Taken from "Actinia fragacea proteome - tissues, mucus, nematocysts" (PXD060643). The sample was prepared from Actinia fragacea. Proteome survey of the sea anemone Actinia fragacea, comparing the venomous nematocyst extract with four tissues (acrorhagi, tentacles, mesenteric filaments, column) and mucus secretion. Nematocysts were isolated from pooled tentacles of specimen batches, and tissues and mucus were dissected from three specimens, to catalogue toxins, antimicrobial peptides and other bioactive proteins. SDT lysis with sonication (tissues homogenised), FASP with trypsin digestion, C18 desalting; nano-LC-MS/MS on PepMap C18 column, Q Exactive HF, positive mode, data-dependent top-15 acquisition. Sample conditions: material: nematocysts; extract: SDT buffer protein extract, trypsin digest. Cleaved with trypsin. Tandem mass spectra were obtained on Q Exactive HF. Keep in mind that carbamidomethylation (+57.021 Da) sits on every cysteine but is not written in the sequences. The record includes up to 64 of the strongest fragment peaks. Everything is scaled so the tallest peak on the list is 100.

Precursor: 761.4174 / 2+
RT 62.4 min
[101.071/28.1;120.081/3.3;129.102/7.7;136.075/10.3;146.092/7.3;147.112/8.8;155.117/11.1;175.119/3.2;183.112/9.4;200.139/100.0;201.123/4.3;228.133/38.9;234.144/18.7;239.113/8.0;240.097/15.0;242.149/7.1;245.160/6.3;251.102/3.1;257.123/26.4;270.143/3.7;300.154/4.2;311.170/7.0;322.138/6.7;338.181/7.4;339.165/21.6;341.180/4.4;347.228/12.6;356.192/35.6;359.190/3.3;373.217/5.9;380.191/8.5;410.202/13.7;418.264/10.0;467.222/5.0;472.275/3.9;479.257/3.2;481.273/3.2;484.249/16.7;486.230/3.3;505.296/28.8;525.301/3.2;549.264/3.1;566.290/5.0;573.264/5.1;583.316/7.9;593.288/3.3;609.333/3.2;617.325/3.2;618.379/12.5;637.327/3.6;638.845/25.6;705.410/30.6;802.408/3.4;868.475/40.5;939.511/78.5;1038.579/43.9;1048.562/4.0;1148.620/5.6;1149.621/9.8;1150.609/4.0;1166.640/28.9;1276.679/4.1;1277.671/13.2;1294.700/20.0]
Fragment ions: y1 at 147.112; y2 at 234.144; y3 at 347.228; y4 at 418.264; y5 at 505.296; y6 at 618.379; y7 at 705.410; y8 at 868.475; y9 at 939.511; y10 at 1038.579; y11 at 1166.640; y12 at 1294.700; b2 at 228.133; b3 at 356.192; b4 at 484.249; b5 at 583.316; y1-H2O at 129.102; y11-H2O at 1148.620; y11-NH3 at 1149.621; y12-H2O at 1276.679; y12-NH3 at 1277.671; y12-H2O(2+) at 638.845; b3-H2O at 338.181; b3-NH3 at 339.165; b4-NH3 at 467.222; b5-NH3 at 566.290; b6-NH3 at 637.327; a2 at 200.139; int(SI-H2O) at 183.112; int(SI) at 201.123; int(IQ) at 242.149; int(YS) at 251.102; int(QQ) at 257.123; int(AYS) at 322.138; int(SISA) at 359.190; imm(Q) at 101.071; imm(Y) at 136.075
Proposed sequence: NIQQVAYSISALSK
Estimated probability: 99%
Elemental formula: C67H112N18O22 | Monoisotopic mass: 1520.8199 Da | From protein: Myosin heavy chain, striated muscle-like isoform X1 (LOC116299520, A0A6P8IE54) | Location: 413-426